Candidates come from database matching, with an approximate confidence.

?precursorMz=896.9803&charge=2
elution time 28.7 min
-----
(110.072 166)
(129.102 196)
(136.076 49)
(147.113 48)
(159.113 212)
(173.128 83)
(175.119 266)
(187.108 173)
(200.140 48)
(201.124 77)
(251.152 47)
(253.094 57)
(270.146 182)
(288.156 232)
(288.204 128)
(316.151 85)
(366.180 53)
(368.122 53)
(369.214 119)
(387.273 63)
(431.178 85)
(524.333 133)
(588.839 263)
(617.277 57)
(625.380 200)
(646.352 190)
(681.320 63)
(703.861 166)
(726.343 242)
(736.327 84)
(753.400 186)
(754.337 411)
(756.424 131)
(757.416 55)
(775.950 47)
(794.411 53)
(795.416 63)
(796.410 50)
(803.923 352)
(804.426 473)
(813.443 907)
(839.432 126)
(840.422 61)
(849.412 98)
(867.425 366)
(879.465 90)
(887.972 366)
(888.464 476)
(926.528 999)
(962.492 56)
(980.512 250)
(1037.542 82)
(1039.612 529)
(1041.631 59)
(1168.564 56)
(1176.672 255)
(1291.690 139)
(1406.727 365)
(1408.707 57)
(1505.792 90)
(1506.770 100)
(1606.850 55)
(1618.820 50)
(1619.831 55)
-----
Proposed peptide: SVTVDDHLLGMTHVLR
Probability: 99%
Next best: none in contention
Modifications: none; Formula: C77H129N23O24S; Precursor mass error: +8.9 ppm; Share of listed intensity explained: 91%; Species: Methanococcus maripaludis; Measured neutral mass: 1791.946 Da; Peptide ends: one end was not made by the enzyme; Order not fixed by the main ion series: S1-V2
Assigned peaks:
ion	m/z
immonium H	110.072
a2	159.113
int. VT-28	173.128
y1	175.119
b2	187.108
int. VT	201.124
int. HL	251.152
int. DH	253.094
b3-18	270.146
b3	288.156
y2	288.204
int. TVD	316.151
int. DHL	366.180
int. DDH	368.122
b4-18	369.214
y3	387.273
int. TVDD	431.178
y4	524.333
y10(2+)	588.839
b6	617.277
y5	625.380
y11(2+)	646.352
y12(2+)	703.861
a7	726.343
b7-18	736.327
y13(2+)	753.400
b7	754.337
y6	756.424
y7-17	796.410
y14(2+)	803.923
y14(2+) M+1	804.426
y7	813.443
a8	839.432
b8-18	849.412
b8	867.425
precursor-18(2+)	887.972
precursor-17(2+)	888.464
y8	926.528
b9-18	962.492
b9	980.512
y9	1039.612
b11	1168.564
y10	1176.672
y11	1291.690
y12	1406.727
y13	1505.792
y14	1606.850
b15	1618.820
b15 M+1	1619.831

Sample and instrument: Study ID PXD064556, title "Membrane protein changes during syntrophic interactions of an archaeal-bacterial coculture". Species in the dataset: Nitratidesulfovibrio vulgaris str. Hildenborough and Methanococcus maripaludis S2. Proteolysis was carried out with trypsin. Note that the data were acquired on Orbitrap Exploris 480 with HCD fragmentation.